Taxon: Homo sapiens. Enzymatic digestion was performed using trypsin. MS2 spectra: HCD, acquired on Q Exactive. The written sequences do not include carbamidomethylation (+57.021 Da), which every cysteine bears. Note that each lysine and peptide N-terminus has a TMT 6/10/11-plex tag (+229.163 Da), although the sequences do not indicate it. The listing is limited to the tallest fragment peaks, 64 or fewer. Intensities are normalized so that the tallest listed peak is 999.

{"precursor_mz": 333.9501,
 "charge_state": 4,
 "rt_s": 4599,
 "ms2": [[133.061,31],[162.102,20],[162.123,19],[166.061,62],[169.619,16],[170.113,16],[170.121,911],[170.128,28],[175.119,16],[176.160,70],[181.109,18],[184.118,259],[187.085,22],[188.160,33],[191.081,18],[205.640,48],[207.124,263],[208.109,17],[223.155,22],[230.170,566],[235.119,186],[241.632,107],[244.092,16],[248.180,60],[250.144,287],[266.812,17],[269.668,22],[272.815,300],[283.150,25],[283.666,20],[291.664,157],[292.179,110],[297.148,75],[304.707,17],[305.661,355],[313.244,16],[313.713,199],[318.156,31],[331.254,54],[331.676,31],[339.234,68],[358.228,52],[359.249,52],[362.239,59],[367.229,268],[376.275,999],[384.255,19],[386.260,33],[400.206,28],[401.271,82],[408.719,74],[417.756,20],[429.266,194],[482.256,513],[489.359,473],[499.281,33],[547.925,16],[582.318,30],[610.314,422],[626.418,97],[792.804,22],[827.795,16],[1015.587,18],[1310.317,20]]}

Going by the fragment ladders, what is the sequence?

In neutral form, the 4+ precursor at m/z 333.9501 has a mass of 1331.771 Da.

y ladder (C-terminus first), start = water + proton (19.018):
y1 376.275: +357.257 = K(+229.16)
y2 489.359: +113.084 = L/I
y3 626.418: +137.059 = H
MH+ exceeds the last y ion by 706.36, corresponding to a gap that this step does not resolve

b fragments, read from the N-terminus, starting with one proton (1.007):
b1 367.229: +366.222 = H with the terminal +229.16
b2 482.256: +115.027 = D
b3 610.314: +128.058 = Q

Across the two ladders, b 610.314 to the complement of y 626.418: 97.05 = P

The matching sequence is HDQPHLK, which has a calculated mass of 1331.772 Da. The mass differences alone cannot distinguish L from I.

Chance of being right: 0.99
Explained peaks: 184.118 is b1²⁺ | 207.124 is int(PH-CO) | 230.170 is cleaved tag | 235.119 is int(PH) | 241.632 is b2²⁺ | 244.092 is int(DQ) | 297.148 is b3-NH3²⁺ | 305.661 is b3²⁺ | 313.713 is y3²⁺ | 339.234 is a1 | 359.249 is y1-NH3 | 362.239 is y4²⁺ | 367.229 is b1 | 376.275 is y1 | 417.756 is y5-NH3²⁺ | 482.256 is b2 | 489.359 is y2 | 582.318 is a3 | 610.314 is b3 | 626.418 is y3